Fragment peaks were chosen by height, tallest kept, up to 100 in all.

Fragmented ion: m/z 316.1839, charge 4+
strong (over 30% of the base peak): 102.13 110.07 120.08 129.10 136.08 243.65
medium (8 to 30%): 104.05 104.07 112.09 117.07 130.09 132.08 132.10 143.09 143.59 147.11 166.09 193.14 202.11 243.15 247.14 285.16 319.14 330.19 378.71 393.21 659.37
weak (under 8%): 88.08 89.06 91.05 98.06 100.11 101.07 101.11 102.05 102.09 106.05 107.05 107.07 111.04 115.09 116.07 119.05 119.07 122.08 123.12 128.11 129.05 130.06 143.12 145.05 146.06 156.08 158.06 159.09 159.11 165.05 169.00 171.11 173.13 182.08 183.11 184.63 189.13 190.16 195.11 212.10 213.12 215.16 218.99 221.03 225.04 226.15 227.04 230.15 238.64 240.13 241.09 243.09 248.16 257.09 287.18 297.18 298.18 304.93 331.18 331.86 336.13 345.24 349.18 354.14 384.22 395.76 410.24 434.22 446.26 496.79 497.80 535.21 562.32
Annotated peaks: 147.11 y_1+, 248.16 y_2+, 434.22 y_4+, 562.32 y_5+, 659.37 y_6+, 330.19 y_6++, 378.71 y_7++, 230.15 b_2+, 393.21 b_3+, 129.10 y_1-H2O+, 130.09 y_1-NH3+, 116.07 y_2-NH3++, 213.12 b_2-NH3+, 101.11 a_1+, 102.05 immonium E, 136.08 immonium Y
Peptide candidates:
  KTYIPPKGETK	99%
Modifications: none
Formula: C58H96N14O17
Theoretical neutral mass: 1260.7078 Da
Error: -1.0 ppm
Backbone bonds with an ion: 8 of 10
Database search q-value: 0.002
Neutral mass: 1260.706 Da
Stretches of unproven order: K1-T2, G8-E9

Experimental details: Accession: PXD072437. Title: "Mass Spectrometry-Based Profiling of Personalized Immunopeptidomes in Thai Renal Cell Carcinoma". Sample origin: Homo sapiens. Recorded for this sample: material: kidney tumour tissue; clinical group: renal cell carcinoma; extract: HLA class I immunopeptides (W6/32 immunoprecipitation); fraction: 11. The samples were not digested with a protease. Acquisition instrument: Q Exactive HF.